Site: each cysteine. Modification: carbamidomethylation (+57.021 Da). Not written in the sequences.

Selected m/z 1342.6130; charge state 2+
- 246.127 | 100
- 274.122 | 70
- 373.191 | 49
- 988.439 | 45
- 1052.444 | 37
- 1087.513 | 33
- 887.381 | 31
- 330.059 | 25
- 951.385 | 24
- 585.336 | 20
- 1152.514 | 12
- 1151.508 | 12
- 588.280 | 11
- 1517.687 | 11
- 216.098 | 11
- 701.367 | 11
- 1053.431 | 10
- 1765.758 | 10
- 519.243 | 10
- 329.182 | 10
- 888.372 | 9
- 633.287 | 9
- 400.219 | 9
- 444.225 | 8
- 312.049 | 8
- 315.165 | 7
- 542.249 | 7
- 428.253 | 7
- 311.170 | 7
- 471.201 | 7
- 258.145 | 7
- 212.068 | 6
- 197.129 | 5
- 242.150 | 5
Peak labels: a2 246.127; b2 274.122; b3 373.191; y9-CH4SO 988.439; y9 1052.444; b10-H2O 1087.513; y8-CH4SO 887.381; y8 951.385; y10 13C 1152.514; y10 1151.508; b5 588.280; int SQ 216.098; b6 701.367; y16 1765.758; y4 519.243; int SQL 329.182; y5 633.287; int SQLA 400.219; int VSQ 315.165; int IVSQ 428.253; int SQL-H2O 311.170; y2-H2O 258.145; int QL 242.150
Hits:
1) CIVSQLAFADGEEIVTGNM(+15.99)NNEEK | 0.90
Modified residues: oxidation on M19
Formula: C111H178N30O43S2
Calculated monoisotopic mass: 2683.2105 Da
Precursor error: +0.3 ppm
Matched intensity: 82%
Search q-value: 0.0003
Neutral mass: 2683.211 Da
Residues the ladder does not order: C1-I2, S4-Q5, A7-F8, A9-I14, G17-M19, N21-K24

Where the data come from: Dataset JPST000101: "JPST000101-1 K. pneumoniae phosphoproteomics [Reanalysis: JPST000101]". The sample under study is from Klebsiella pneumoniae. Sample conditions: extract: phosphopeptide enrichment. Digestion: trypsin. Analysis was carried out on TripleTOF 5600.